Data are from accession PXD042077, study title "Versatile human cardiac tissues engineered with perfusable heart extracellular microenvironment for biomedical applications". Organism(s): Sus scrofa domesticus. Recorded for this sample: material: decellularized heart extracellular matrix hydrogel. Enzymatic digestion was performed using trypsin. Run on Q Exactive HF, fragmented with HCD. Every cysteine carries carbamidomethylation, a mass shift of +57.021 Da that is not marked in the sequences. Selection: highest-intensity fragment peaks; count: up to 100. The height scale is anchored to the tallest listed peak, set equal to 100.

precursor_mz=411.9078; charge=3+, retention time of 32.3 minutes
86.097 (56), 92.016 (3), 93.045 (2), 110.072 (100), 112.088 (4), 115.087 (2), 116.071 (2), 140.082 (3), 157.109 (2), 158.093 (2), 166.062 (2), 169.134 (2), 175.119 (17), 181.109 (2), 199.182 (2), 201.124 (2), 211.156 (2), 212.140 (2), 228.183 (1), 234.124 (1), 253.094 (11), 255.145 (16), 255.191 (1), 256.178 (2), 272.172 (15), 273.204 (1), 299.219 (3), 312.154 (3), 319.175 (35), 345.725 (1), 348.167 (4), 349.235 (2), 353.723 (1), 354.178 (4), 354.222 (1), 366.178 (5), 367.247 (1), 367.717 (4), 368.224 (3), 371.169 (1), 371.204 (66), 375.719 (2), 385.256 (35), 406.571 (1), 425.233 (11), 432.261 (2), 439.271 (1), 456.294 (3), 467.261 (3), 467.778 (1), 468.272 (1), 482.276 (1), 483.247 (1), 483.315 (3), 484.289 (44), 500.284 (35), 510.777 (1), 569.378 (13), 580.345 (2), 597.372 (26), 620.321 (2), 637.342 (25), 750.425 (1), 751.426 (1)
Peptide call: RVDIIHDLPR (confidence 99%)
Modified residues: none; Elemental formula: C54H92N18O15; Explained intensity: 90%; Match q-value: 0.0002; Neutral mass: 1232.702 Da
Peak identities: [(175.12, "y1"), (272.17, "y2"), (385.26, "y3"), (500.28, "y4"), (637.34, "y5"), (319.18, "y5^2+"), (750.43, "y6"), (375.72, "y6^2+"), (432.26, "y7^2+"), (256.18, "b2"), (371.20, "b3"), (484.29, "b4"), (597.37, "b5"), (367.72, "b6^2+"), (425.23, "b7^2+"), (157.11, "y1-H2O"), (158.09, "y1-NH3"), (255.15, "y2-NH3"), (367.25, "y3-H2O"), (482.28, "y4-H2O"), (620.32, "y5-NH3"), (354.18, "b3-NH3"), (467.26, "b4-NH3"), (580.35, "b5-NH3"), (228.18, "a2"), (456.29, "a4"), (569.38, "a5"), (253.09, "int. HD"), (366.18, "int. IHD"), (86.10, "imm(L/I)"), (110.07, "imm(H)"), (112.09, "imm(R-NH3)")]